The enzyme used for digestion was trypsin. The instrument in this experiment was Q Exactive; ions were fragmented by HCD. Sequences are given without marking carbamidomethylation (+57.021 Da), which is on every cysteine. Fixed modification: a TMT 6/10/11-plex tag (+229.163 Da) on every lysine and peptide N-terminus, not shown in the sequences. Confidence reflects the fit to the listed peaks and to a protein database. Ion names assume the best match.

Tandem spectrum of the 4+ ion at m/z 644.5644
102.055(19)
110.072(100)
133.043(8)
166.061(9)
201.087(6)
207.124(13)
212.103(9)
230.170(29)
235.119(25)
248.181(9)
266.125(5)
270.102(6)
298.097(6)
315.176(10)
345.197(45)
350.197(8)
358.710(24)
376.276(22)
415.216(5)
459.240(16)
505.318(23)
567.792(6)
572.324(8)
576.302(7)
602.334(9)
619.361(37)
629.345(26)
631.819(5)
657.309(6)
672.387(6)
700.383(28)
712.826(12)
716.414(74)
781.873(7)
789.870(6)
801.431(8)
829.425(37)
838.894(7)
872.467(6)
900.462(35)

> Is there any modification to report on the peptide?
Yes, the peptide has deamidation on N1.

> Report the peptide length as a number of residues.
The peptide has 19 residues.

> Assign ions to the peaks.
m/z 110.072: Imm-H
m/z 716.414: y4+
m/z 345.197: b1+
m/z 619.361: y3+
m/z 829.425: b6+
m/z 900.462: b7+
m/z 230.170: cleaved tag
m/z 700.383: b5+
m/z 629.345: b4+
m/z 235.119: int. PH
m/z 358.710: y4++
m/z 505.318: y2+
m/z 376.276: y1+
m/z 102.055: Imm-E
m/z 459.240: b2+
m/z 207.124: int. PH-CO
m/z 712.826: y10-NH3++
m/z 212.103: int. PN
m/z 602.334: y3-NH3+
m/z 801.431: a6+
m/z 350.197: y4-NH3++
m/z 572.324: b3+
m/z 133.043: Imm-C(cam)
m/z 781.873: b13++
m/z 672.387: a5+
m/z 567.792: b9++
m/z 201.087: int. AE
m/z 270.102: int. CH-CO
m/z 789.870: y11++
m/z 872.467: a7+
m/z 298.097: int. CH
m/z 657.309: y9++
m/z 266.125: int. HQ
m/z 631.819: b10++

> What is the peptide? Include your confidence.
N[+0.9840]NLGAEAPHQNGECHPNEK, probable, 95%

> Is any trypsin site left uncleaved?
No site was missed.